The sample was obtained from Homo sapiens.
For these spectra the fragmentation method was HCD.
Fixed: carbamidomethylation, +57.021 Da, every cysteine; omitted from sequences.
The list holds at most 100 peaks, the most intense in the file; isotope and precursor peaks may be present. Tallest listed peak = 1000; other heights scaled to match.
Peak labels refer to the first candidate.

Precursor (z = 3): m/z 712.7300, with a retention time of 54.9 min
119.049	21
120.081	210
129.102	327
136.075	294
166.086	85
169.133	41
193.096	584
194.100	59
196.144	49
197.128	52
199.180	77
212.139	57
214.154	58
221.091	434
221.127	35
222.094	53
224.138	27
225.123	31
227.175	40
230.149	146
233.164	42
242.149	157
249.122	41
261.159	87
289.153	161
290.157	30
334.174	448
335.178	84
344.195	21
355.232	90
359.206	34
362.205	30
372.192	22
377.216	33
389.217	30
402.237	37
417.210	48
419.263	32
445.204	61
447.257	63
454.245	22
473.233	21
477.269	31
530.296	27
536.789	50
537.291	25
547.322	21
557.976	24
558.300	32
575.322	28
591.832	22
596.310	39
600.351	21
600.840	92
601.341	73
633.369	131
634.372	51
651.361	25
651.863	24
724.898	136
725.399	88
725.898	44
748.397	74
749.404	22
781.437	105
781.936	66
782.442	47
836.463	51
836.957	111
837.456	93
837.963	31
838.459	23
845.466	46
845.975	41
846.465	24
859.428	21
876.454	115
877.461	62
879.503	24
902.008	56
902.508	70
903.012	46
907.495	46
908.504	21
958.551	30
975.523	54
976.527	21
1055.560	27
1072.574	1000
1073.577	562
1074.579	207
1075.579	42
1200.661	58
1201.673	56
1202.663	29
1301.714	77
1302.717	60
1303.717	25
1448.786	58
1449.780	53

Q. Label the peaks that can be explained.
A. 166.086 y1 +F | 477.269 y4 +PTL | 633.369 y5 +R | 748.397 y6 +D | 876.454 y7 +Q | 975.523 y8 +V | 1072.574 y9 +P | 536.789 y9++ | 1200.661 y10 +K | 600.840 y10++ | 1301.714 y11 +T | 651.361 y11++ | 1448.786 y12 +F | 724.898 y12++ | 781.437 y13++ +I | 845.466 y14++ +Q | 902.008 y15++ +L | 958.551 y16++ +L | 221.091 b2 +GY | 334.174 b3 +L | 447.257 b4 +L | 575.322 b5 +Q | 261.159 y2-H2O | 362.205 y3-H2O | 859.428 y7-NH3 | 591.832 y10-H2O++ | 836.463 y14-H2O++ | 836.957 y14-NH3++ | 193.096 a2 | 419.263 a4 | 547.322 a5 | 169.133 PV-CO internal | 197.128 PV internal | 199.180 LL-CO internal | 212.139 TK-H2O internal | 214.154 LQ-CO internal | 221.127 FT-CO internal | 227.175 LL internal | 230.149 TK internal | 242.149 LQ internal | 249.122 FT internal | 355.232 LLQ internal | 359.206 FTK-H2O internal | 377.216 FTK internal | 389.217 QIF internal | 596.310 PVQDR internal | 120.081 immonium F | 136.075 immonium Y | 194.100 a2 isotope | 222.094 b2 isotope | 335.178 b3 isotope | 537.291 y9++ isotope | 601.341 y10++ isotope | 634.372 y5 isotope | 651.863 y11++ isotope | 725.399 y12++ isotope | 725.898 y12++ 2nd isotope | 749.404 y6 isotope | 781.936 y13++ isotope | 782.442 y13++ 2nd isotope | 837.456 y14-NH3++ isotope | 837.963 y14-NH3++ 2nd isotope | 838.459 y14-NH3++ 3rd isotope | 845.975 y14++ isotope | 877.461 y7 isotope | 902.508 y15++ isotope | 903.012 y15++ 2nd isotope | 976.527 y8 isotope | 1073.577 y9 isotope | 1074.579 y9 2nd isotope | 1075.579 y9 3rd isotope | 1201.673 y10 isotope | 1302.717 y11 isotope | 1303.717 y11 2nd isotope | 1449.780 y12 isotope

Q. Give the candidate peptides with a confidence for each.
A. GYLLQIFTKPVQDRPTLF 99%